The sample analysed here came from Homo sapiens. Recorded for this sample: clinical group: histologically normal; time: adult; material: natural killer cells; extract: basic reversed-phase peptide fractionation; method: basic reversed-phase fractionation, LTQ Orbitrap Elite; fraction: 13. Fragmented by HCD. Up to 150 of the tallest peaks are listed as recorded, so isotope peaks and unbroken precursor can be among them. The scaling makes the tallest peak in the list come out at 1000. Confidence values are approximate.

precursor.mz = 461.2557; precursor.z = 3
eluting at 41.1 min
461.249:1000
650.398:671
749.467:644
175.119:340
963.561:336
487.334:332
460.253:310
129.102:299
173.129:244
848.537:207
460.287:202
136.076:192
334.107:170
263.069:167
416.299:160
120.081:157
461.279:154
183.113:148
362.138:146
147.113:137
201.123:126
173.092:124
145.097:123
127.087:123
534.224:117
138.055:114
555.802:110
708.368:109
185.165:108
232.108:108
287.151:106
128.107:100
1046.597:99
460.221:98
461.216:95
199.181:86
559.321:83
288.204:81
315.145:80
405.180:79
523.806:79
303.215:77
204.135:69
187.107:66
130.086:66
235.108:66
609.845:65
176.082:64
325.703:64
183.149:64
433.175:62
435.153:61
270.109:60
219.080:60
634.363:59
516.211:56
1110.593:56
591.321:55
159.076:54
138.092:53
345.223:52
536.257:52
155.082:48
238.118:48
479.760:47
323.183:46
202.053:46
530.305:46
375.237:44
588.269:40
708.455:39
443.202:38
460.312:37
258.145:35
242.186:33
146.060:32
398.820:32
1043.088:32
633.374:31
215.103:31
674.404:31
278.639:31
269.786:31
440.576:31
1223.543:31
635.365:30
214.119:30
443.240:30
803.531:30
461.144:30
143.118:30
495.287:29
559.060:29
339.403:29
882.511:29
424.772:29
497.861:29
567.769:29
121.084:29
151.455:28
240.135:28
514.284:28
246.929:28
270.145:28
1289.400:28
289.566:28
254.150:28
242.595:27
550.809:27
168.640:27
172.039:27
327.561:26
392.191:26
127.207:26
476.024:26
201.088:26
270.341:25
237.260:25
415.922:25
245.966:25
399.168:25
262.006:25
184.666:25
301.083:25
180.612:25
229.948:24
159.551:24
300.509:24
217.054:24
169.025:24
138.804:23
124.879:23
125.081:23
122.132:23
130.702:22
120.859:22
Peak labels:
| m/z | ion |
|---|---|
| 175.12 | y1 +R |
| 303.22 | y2 +K |
| 416.30 | y3 +L |
| 487.33 | y4 +A |
| 650.40 | y5 +Y |
| 325.70 | y5++ |
| 749.47 | y6 +V |
| 375.24 | y6++ |
| 848.54 | y7 +V |
| 424.77 | y7++ |
| 963.56 | y8 +D |
| 1110.59 | y9 +M[Oxidation] |
| 555.80 | y9++ |
| 591.32 | y10++ +A |
| 201.12 | b2 +VT |
| 534.22 | b5 +AM[Oxidation]D |
| 633.37 | y5-NH3 |
| 1046.60 | y9-CH4SO |
| 523.81 | y9-CH4SO++ |
| 559.32 | y10-CH4SO++ |
| 183.11 | b2-H2O |
| 254.15 | b3-H2O |
| 516.21 | b5-H2O |
| 173.13 | a2 |
| 145.10 | int(TA-CO) |
| 155.08 | int(TA-H2O) |
| 173.09 | int(TA) |
| 187.11 | int(DV-CO) |
| 215.10 | int(DV) |
| 219.08 | int(AM[Oxidation]) |
| 235.11 | int(YA) |
| 242.19 | int(LK) |
| 263.07 | int(M[Oxidation]D) |
| 334.11 | int(AM[Oxidation]D) |
| 362.14 | int(M[Oxidation]DV) |
| 433.18 | int(AM[Oxidation]DV) |
| 435.15 | int(TAM[Oxidation]D) |
| 136.08 | imm Y |
First choice: VTAM[Oxidation]DVVYALKR
Reliability: 99%
Alternatives: nothing close
PTMs: oxidation on M4; Precursor error: +1.3 ppm; Protein's organism: Homo sapiens; Neutral mass: 1380.745 Da; Order not shown by the fragments: V1-T2